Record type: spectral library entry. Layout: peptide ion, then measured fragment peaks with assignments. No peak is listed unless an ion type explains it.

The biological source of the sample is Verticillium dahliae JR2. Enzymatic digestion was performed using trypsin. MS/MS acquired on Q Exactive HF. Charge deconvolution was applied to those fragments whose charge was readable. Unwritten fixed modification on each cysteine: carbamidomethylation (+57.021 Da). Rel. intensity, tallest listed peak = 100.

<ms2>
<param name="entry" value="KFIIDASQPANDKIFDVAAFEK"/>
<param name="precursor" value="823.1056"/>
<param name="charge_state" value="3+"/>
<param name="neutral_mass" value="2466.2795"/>
<mz>258.1432 276.1575 283.1397 371.2444 389.2548 398.1667 423.2262 494.2600 502.3387 526.2606 565.2975 617.3568 664.3672 779.3893 782.9023 885.4720 903.4962 926.4590 983.4728 1039.5426 1167.6333 1564.7878</mz>
<relInt>45 29 18 37 41 29 47 23 29 30 42 16 48 26 19 24 59 100 31 61 17 44</relInt>
<annotation>"y2-H2O" "y2" "int. PAN" "b3-H2O" "b3" "int. PAND" "y3" "y4" "b4" "int. PANDK" "y5" "b5" "y6" "y7" "y14²⁺" "b8-H2O" "b8" "y8" "y18²⁺" "y9" "y10" "y14"</annotation>
</ms2>
Estimated confidence: 0.90

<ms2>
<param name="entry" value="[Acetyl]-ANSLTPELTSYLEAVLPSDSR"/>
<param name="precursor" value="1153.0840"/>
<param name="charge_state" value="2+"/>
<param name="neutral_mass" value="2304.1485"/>
<mz>175.1189 185.0912 199.1071 215.1390 227.1026 228.0983 262.1509 284.1598 287.1362 297.1194 302.1723 315.1301 340.1876 377.1752 410.2038 416.2132 428.2142 441.2350 511.2507 512.2349 529.2620 544.2379 561.2630 626.3163 674.3469 773.4162 844.4515 868.4341 969.4847 973.4988 1086.5795 1249.6367 1336.6779 1437.7240 1758.8987 1776.9093</mz>
<relInt>4 2 2 6 6 8 49 2 8 44 8 21 10 2 31 4 19 16 5 8 54 2 100 4 73 9 15 4 2 12 11 2 9 9 2 29</relInt>
<annotation>"y1" "int. PS" "int. TP" "int. LT" "int. PE" "b2" "y2" "int. SLT-H2O" "a3" "b3-H2O" "int. SLT" "b3" "int. PEL" "y3" "b4-H2O" "int. NSLT" "b4" "int. LTPE" "b5-H2O" "b5-NH3" "b5" "y5-NH3" "y5" "b6" "y6" "y7" "y8" "b8" "b9" "y9" "y10" "y11" "y12" "y13" "y16-H2O" "y16"</annotation>
</ms2>
Estimated confidence: 0.99

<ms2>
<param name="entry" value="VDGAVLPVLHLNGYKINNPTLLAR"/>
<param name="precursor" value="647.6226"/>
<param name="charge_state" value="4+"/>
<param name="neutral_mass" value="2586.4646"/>
<mz>185.1650 187.1079 197.1283 211.1442 213.1597 215.1025 223.1552 228.1342 244.0925 246.1564 251.1504 272.1242 310.2126 315.1667 325.1500 343.1606 359.2417 364.2365 414.2362 423.2967 442.2303 447.2719 472.3211 560.3552 573.3690 670.4255 674.4005 678.3904 737.4128 784.4670 898.5076 919.0236 1011.5902 1139.6816 1359.7649 1473.8156 1586.9132 1723.9584 2016.1375 2033.1692</mz>
<relInt>21 40 24 9 3 61 5 59 84 12 26 60 26 28 29 66 11 9 3 3 3 14 9 18 9 100 4 10 5 29 56 4 32 16 8 13 5 27 7 71</relInt>
<annotation>"int. VL-CO" "a2" "int. PV" "int. LP" "int. VL" "b2" "int. LH-CO" "int. LN" "int. DGA" "y2" "int. LH" "b3" "int. VLP" "a4" "b4-H2O" "b4" "y3" "int. LHL" "a5" "int. LPVL" "b5" "int. PVLH" "y4" "int. PVLHL" "y5" "y6" "int. PVLHLN" "y18³⁺" "y13²⁺" "y7" "y8" "y16²⁺" "y9" "y10" "y12" "y13" "y14" "y15" "y18-NH3" "y18"</annotation>
</ms2>
Estimated confidence: 0.99